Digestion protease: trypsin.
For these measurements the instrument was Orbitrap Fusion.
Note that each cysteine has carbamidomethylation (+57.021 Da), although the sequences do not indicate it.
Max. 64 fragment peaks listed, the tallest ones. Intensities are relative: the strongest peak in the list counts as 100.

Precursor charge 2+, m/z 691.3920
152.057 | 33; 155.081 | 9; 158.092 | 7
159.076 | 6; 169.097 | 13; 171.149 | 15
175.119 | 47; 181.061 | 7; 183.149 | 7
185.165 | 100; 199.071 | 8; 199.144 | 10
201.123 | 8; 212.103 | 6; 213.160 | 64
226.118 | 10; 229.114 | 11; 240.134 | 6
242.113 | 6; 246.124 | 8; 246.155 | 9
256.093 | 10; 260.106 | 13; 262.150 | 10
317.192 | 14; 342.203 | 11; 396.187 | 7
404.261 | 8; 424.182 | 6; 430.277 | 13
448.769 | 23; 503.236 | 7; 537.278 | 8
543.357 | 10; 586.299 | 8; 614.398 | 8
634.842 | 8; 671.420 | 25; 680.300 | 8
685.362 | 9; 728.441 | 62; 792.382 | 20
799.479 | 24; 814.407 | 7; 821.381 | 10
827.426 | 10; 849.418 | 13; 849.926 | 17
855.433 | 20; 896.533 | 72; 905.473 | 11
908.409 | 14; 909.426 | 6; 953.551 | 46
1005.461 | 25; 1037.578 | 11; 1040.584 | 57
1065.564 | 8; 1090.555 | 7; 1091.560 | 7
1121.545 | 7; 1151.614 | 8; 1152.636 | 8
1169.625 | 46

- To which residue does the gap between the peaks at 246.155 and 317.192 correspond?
  gap=71.037; residue=alanine (A); residue mass=71.037

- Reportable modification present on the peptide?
  None.

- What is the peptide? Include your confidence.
  LVESGPAGGAILAAR
Estimated probability: 99%

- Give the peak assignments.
  155.081 [int GP], 158.092 [y1-NH3], 169.097 [int PA], 175.119 [y1], 185.165 [a2], 213.160 [b2], 226.118 [int GPA], 242.113 [int SGP], 246.155 [y2], 317.192 [y3], 342.203 [b3], 430.277 [y4], 448.769 [y10^2], 543.357 [y5], 614.398 [y6], 671.420 [y7], 728.441 [y8], 799.479 [y9], 896.533 [y10], 953.551 [y11], 1040.584 [y12], 1151.614 [y13-H2O], 1169.625 [y13]

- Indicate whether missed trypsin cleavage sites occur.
  None.

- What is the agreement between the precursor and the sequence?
  Expected m/z 691.3935; deviation -2.2 ppm.

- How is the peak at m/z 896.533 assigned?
  The peak at m/z 896.533 is the ion y10, which here means the last 10 residues (PAGGAILAAR), charge 1+.

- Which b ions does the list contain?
  b2 and b3.